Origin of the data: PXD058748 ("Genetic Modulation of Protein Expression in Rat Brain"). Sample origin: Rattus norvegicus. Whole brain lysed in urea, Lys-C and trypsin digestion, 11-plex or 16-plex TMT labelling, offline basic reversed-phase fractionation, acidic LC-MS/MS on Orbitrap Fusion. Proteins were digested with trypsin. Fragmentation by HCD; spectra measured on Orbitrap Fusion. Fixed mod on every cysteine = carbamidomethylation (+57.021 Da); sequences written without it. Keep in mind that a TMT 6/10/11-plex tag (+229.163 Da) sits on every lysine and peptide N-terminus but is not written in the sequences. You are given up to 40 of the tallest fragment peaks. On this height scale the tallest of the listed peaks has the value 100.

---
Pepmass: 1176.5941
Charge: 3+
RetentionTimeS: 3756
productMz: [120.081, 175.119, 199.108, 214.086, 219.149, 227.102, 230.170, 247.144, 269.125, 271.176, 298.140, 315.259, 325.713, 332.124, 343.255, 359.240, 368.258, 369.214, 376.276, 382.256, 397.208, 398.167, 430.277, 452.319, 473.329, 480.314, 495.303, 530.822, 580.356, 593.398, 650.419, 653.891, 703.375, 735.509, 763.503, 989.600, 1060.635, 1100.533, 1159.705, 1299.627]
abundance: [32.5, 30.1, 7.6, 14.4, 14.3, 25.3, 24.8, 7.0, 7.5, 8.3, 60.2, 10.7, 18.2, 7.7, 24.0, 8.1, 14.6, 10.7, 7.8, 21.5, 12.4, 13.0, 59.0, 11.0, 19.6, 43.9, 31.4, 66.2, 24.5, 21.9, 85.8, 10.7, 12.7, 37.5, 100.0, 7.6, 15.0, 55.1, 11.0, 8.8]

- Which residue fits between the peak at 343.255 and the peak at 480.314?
  Observed 137.059, residue mass 137.059, matched to histidine (H).

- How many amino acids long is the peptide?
  It has 31 residues.

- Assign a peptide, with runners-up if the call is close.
  * LHLGIPEAVFVEDVDAFM[Oxidation]AQPGNESADAALR [99%]

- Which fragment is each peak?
  120.08 Imm-F, 175.12 y1, 199.11 internal PE-CO, 219.15 internal VF-CO, 227.10 internal PE, 230.17 cleaved tag, 247.14 internal VF, 269.13 internal PGN, 271.18 y2-NH3, 298.14 internal PEA, 315.26 a1, 325.71 b4^2, 343.26 b1, 359.24 y3, 382.26 b5^2, 397.21 internal GIPE, 398.17 internal PGNE, 430.28 y4, 452.32 a2, 480.31 b2, 495.30 b7^2, 530.82 b8^2, 580.36 b9^2, 593.40 b3, 650.42 b4, 653.89 b10^2, 703.38 y7, 735.51 a5, 763.50 b5, 989.60 b7, 1060.64 b8, 1100.53 y11, 1159.71 b9, 1299.63 y13